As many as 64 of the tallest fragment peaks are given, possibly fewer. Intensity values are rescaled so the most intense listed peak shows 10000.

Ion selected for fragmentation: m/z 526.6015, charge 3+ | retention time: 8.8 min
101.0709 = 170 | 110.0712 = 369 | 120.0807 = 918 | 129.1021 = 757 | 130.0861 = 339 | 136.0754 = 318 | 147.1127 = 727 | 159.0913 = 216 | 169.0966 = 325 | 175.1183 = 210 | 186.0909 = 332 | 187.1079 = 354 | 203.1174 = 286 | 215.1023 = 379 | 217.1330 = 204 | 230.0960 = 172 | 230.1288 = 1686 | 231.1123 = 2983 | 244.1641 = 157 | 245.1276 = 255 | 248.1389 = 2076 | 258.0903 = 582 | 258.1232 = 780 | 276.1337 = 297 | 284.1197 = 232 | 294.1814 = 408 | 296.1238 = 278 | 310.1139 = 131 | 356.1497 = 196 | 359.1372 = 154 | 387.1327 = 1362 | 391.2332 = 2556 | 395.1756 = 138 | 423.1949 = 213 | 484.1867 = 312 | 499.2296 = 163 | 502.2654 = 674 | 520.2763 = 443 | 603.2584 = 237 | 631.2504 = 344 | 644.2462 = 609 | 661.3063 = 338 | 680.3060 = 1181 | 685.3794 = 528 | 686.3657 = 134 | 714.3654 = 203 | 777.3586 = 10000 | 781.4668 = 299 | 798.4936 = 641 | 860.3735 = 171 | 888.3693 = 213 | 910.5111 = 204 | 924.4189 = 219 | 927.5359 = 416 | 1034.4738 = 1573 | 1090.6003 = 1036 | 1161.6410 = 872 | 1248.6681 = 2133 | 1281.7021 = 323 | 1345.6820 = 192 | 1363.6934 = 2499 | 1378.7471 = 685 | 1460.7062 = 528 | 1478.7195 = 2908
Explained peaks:
ion	m/z
y1	175.1183
y7	798.4936
y8	927.5359
y9	1090.6003
y10	1161.6410
y11	1248.6681
y12	1363.6934
y13	1478.7195
b2	215.1023
y7-NH3	781.4668
y7-NH3++	391.2332
y8-NH3	910.5111
y12-H2O	1345.6820
y13-H2O	1460.7062
a2	187.1079
immonium Y	136.0754
Rank 1: VDDSAYESLGLRPR
Estimated confidence: secure, 99%
Modified residues: none | Bonds covered: 8 of 13 | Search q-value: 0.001 | Observed mass: 1576.783 Da | Order not shown by the fragments: S8-P13
Apparently also in the isolation window: GHDLMSNTPDSVPPEELKPYHIR [z=5] - b3 310.1139, b4 423.1949, y5 685.3794, y11 1378.7471

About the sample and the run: Sample conditions: material: cells. Protease for the digest: trypsin. Instrument for these spectra: Orbitrap Fusion Lumos.